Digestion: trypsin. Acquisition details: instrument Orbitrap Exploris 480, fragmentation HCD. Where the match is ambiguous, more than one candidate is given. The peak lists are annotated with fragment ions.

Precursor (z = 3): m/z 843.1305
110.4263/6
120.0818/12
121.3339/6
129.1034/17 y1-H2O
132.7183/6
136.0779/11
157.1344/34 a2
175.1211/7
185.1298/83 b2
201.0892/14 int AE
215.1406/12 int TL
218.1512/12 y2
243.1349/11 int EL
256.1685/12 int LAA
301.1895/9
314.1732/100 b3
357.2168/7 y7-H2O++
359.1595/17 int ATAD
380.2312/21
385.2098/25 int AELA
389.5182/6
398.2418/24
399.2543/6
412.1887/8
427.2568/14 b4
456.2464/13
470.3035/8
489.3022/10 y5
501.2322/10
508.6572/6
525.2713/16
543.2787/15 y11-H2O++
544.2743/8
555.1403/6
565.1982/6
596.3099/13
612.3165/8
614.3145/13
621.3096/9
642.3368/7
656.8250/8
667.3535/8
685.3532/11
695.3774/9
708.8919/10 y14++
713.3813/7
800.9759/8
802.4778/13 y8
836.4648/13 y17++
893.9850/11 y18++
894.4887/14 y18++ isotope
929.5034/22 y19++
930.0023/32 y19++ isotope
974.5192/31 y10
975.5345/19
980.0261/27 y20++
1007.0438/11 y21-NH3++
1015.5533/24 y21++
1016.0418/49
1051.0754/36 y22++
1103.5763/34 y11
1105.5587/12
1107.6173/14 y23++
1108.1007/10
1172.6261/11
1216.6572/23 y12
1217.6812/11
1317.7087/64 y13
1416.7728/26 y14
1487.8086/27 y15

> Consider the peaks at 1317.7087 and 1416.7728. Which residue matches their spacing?
The step is 99.0641; valine (V) has residue mass 99.0684 and matches it.

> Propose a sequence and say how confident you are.
LAELAATADALAVTLEGDANKASLAK, confident, 99%

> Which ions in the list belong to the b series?
b2, b3 and b4.

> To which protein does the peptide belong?
Uncharacterized protein (C3Y92_18260, A0A4P6HQT2, Solidesulfovibrio carbinolicus), residues 99 to 124.

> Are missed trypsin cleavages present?
The peptide has 1, after K21.

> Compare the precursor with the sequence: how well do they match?
Calculated m/z: 843.1253; error: +6.2 ppm.